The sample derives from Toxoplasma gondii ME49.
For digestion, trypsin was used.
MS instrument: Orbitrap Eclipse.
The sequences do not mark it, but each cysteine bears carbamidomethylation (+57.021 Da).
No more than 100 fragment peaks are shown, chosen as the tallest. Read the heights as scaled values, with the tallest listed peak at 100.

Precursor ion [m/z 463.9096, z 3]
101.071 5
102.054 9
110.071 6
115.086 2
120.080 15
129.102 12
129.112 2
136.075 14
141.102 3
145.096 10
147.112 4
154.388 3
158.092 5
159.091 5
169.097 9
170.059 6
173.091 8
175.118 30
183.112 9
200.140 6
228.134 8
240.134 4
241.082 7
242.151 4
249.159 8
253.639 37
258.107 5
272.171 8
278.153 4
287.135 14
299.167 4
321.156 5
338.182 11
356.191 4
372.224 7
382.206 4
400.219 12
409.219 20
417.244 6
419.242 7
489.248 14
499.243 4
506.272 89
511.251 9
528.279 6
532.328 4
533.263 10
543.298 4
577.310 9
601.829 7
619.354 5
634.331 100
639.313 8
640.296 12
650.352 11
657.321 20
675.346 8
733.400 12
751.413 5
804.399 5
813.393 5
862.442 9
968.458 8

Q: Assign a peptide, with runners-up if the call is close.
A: TANLQEVGAPAYR
Confidence: 0.99
Other candidates: -

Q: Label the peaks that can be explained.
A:
101.071 Q immonium
102.054 E immonium
136.075 Y immonium
141.102 int. AP-CO
145.096 a(2)
158.092 y(1)-NH3
169.097 int. AP
173.091 b(2)
175.118 y(1)
200.140 int. NL-CO
228.134 int. NL
240.134 int. APA
242.151 int. LQ
253.639 y(4) 2+
258.107 int. QE
287.135 b(3)
321.156 y(2)-NH3
338.182 y(2)
356.191 int. NLQ
372.224 a(4)
382.206 b(4)-H2O
400.219 b(4)
409.219 y(3)
489.248 y(4)-NH3
506.272 y(4)
511.251 b(5)-NH3
528.279 b(5)
577.310 y(5)
634.331 y(6)
639.313 b(6)-H2O
640.296 b(6)-NH3
657.321 b(6)
733.400 y(7)
862.442 y(8)

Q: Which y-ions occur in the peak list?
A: y1, y2, y3, y4, y5, y6, y7 and y8.